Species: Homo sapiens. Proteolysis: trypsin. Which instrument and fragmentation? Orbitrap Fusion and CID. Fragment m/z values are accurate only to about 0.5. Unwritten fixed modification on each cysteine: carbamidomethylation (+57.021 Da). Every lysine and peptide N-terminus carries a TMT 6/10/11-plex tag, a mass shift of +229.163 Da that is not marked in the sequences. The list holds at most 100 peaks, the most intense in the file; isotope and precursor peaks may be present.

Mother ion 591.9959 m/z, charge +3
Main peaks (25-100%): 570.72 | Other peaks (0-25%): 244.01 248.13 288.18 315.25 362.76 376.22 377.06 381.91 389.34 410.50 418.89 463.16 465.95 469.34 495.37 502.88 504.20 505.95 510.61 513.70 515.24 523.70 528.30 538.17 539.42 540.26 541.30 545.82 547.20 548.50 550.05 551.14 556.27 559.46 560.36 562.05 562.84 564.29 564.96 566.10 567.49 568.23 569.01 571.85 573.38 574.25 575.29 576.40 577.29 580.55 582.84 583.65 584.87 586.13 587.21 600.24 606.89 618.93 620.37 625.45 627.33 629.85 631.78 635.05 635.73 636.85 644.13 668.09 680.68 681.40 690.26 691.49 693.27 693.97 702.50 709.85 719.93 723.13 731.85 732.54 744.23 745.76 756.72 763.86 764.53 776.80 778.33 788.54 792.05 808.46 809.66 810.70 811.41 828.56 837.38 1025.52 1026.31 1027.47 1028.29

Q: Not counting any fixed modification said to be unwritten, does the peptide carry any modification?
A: Yes. To be listed: oxidation on M7.

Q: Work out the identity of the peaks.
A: y1 +K = 376.22, y2 +Q = 504.20, y3 +A = 575.29, b8 2+ = 600.24, precursor-H2O 3+ = 586.13, y1 iso1 = 377.06, y3 iso1 = 576.40

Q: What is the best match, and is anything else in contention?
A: HRTEALM[Oxidation]DAQK, 98%

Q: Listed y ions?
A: y1, y2 and y3.